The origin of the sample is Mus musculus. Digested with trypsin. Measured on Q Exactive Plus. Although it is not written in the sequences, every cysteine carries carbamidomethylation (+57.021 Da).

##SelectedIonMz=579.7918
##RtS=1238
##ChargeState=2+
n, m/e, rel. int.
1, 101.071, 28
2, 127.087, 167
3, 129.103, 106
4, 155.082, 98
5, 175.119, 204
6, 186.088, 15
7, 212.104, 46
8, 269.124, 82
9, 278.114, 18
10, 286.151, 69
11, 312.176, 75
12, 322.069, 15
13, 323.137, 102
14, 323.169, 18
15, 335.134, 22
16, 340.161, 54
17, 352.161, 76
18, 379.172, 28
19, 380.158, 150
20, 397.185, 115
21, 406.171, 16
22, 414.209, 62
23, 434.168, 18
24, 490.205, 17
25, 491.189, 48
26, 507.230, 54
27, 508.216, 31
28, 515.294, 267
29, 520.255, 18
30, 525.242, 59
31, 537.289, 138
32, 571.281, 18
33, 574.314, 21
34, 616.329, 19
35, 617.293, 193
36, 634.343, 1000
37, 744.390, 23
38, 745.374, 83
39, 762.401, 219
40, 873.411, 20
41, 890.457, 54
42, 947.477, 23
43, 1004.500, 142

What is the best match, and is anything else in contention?
GPGGQQPPQHR
Probability correct: 99%

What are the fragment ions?
imm. Q: 101.071
a2: 127.087
b2: 155.082
y1: 175.119
internal-GQ: 186.088
b3: 212.104
b4: 269.124
y2: 312.176
internal-QPP: 323.169
internal-PGGQ: 340.161
b5-18: 379.172
b5-17: 380.158
b5: 397.185
b6-18: 507.230
b6-17: 508.216
b6: 525.242
y4: 537.289
prec-17^2: 571.281
y5: 634.343
y6-17: 745.374
y6: 762.401
y7: 890.457
y8: 947.477
y9: 1004.500

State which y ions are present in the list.
y1, y2, y4, y5, y6, y7, y8 and y9.

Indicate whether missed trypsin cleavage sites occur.
Count: 0.

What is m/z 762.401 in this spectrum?
The m/z 762.401 peak is y6, meaning the last 6 residues (QPPQHR), charge 1+.

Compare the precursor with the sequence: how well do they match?
The m/z calculates to 579.7918, so the error is 0.0 ppm.